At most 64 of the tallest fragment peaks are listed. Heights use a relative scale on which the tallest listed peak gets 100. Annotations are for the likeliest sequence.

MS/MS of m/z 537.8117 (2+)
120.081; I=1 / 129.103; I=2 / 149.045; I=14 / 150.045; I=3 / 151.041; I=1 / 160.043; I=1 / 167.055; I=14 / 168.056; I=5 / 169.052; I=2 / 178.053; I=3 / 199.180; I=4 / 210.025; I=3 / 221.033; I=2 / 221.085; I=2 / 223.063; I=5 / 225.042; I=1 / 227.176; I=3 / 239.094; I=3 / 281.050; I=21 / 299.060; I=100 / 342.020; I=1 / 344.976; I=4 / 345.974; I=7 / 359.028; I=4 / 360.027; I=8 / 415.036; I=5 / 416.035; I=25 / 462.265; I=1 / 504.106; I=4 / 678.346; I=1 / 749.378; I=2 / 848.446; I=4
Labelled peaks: a(2) = 199.180, b(2) = 227.176, y(4) = 462.265, y(6) = 678.346, y(7) = 749.378, y(8) = 848.446
Peptide: ILVATDLSSR
Confidence in the match: 90%
Modified residues: none; Calculated mass: 1073.6081 Da; Share of listed intensity explained: 6%; Bond coverage: 4 of 9; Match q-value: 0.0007; Measured neutral mass: 1073.609 Da; Order taken from the database: T5-D6, L7-R10

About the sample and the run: The protease here was trypsin. Spectrometer: Orbitrap Fusion. Multiply charged fragments may be listed at their singly charged m/z, since the data were charge-deconvoluted.